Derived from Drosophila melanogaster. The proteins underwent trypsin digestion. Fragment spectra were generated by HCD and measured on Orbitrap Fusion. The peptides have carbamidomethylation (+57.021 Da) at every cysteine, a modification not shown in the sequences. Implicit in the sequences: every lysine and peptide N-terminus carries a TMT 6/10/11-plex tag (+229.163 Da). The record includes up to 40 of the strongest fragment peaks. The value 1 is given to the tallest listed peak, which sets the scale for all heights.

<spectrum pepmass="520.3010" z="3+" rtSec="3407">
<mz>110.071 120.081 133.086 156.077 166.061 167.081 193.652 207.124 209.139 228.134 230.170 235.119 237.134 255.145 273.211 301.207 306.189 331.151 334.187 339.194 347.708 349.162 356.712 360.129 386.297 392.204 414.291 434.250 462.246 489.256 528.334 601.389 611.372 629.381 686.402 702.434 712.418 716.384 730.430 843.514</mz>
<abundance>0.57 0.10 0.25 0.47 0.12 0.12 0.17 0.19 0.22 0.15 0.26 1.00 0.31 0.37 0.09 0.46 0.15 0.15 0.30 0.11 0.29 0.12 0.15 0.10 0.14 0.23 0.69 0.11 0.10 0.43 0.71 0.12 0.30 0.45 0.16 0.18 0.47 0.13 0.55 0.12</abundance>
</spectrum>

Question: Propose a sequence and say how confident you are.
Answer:
1. AINTTILNPHVH (confidence 99%)

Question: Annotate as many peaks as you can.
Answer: immonium H 110.071; y1 156.077; int PH-CO 207.124; int IN 228.134; tag ion 230.170; int PH 235.119; y2-H2O 237.134; y2 255.145; a1 273.211; b1 301.207; int PHV 334.187; int NPH 349.162; a2 386.297; y3 392.204; b2 414.291; int LNPH 462.246; y4 489.256; b3 528.334; a4 601.389; b4-H2O 611.372; b4 629.381; a5 702.434; b5-H2O 712.418; y6 716.384; b5 730.430; b6 843.514

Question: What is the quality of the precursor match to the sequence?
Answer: Taking 520.3016 as the calculated m/z, the error equals -1.2 ppm.

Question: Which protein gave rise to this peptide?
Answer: Calcium/calmodulin-dependent protein kinase type II alpha chain (CaMKII, Q00168), residues 452 to 463.